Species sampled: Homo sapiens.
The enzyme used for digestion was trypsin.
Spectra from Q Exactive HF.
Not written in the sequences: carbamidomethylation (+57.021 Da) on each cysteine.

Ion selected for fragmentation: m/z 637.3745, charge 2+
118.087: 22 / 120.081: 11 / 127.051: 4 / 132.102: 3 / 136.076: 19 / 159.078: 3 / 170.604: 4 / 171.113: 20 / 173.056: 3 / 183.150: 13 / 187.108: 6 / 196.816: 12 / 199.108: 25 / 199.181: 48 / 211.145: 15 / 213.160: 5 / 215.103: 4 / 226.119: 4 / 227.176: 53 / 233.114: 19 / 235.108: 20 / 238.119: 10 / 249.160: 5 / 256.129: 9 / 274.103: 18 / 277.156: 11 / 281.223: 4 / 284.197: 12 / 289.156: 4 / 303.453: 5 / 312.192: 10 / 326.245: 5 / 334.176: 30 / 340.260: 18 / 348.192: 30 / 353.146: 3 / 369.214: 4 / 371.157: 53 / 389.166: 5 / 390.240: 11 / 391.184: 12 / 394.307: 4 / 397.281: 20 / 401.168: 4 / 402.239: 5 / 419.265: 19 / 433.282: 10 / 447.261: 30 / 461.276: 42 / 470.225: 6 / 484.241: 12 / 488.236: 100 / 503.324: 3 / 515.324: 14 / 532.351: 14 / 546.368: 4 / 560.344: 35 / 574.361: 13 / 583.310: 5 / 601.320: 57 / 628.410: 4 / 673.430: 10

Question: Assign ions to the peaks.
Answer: 118.087: y1; 233.114: y2; 391.184: y4; 488.236: y5; 601.320: y6; 227.176: b2; 340.260: b3; 503.324: b4; 574.361: b5; 673.430: b6; 215.103: y2-H2O; 470.225: y5-H2O; 583.310: y6-H2O; 199.181: a2; 546.368: a5; 238.119: PTG-H2O internal; 256.129: PTG internal; 274.103: TGD internal; 284.197: AVL internal; 312.192: LPT internal; 334.176: YAV internal; 348.192: IYA internal; 369.214: LPTG internal; 371.157: PTGD internal; 390.240: LIY internal; 447.261: IYAV internal; 461.276: LIYA internal; 136.076: imm Y

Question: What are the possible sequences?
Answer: LLIYAVLPTGDV - 99%

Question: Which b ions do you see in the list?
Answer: b2, b3, b4, b5 and b6.